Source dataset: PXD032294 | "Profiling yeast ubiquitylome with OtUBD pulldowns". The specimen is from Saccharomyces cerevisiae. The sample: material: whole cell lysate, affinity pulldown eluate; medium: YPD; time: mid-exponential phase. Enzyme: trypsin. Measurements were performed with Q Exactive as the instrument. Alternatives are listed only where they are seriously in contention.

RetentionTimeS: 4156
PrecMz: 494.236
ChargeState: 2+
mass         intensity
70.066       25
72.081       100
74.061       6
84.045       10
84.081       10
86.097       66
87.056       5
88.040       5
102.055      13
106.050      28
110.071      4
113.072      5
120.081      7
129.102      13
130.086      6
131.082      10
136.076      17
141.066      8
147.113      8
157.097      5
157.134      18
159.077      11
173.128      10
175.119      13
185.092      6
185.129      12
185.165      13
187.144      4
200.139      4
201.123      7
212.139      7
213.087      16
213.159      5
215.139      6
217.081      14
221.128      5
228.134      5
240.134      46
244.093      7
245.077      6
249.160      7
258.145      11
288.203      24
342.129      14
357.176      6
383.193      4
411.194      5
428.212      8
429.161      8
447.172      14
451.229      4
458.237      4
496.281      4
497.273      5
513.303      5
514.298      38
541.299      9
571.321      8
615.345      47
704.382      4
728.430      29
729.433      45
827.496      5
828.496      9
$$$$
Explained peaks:
| m/z | ion |
|---|---|
| 106.05 | y1 |
| 447.17 | y4 |
| 185.13 | b2 |
| 428.21 | b4 |
| 541.30 | b5 |
| 88.04 | y1-H2O |
| 217.08 | y2-H2O |
| 429.16 | y4-H2O |
| 157.13 | a2 |
| 513.30 | a5 |
| 342.13 | int(PDE) |
| 357.18 | int(LEN) |
| 70.07 | imm P |
| 84.05 | imm E-H2O |
| 86.10 | imm L/I |
| 87.06 | imm N |
| 102.06 | imm E |
Rank 1: ALENLPDES
Confidence in the match: 95%
Mods: none
Formula: C41H66N10O18
Bonds covered: 4 of 8
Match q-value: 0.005
From protein: ERAD-associated E3 ubiquitin-protein ligase DOA10 (SSM4, P40318)
Location: 1311-1319
Measured neutral mass: 986.457 Da